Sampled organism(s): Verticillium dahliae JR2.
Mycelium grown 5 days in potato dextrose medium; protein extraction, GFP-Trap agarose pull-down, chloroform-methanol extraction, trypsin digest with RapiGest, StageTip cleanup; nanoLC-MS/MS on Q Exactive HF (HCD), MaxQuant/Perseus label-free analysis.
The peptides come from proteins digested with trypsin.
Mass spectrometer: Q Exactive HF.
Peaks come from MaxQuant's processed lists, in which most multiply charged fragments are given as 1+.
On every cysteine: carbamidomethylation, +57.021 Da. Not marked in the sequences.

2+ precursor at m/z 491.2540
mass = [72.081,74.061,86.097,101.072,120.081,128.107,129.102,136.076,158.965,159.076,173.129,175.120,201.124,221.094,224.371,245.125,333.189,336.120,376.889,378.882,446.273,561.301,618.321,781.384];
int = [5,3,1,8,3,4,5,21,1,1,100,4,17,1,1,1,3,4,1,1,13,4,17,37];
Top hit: TVYGDLASR
P(correct): 0.99
Other contenders: -
Modified residues: none
Molecular formula: C42H68N12O15
Share of listed intensity explained: 90%
Bond coverage: 6 of 8
Protein: RFX-type winged-helix domain-containing protein (BJF96_g1402, A0A2J8E2X3)
Neutral mass: 980.493 Da
Cleavage: one end was not made by the enzyme
Ion assignments: V immonium = 72.081, a1 = 74.061, L/I immonium = 86.097, Y immonium = 136.076, internal AS = 159.076, a2 = 173.129, y1 = 175.120, b2 = 201.124, internal YG = 221.094, y2-NH3 = 245.125, y3 = 333.189, internal YGD = 336.120, y4 = 446.273, y5 = 561.301, y6 = 618.321, y7 = 781.384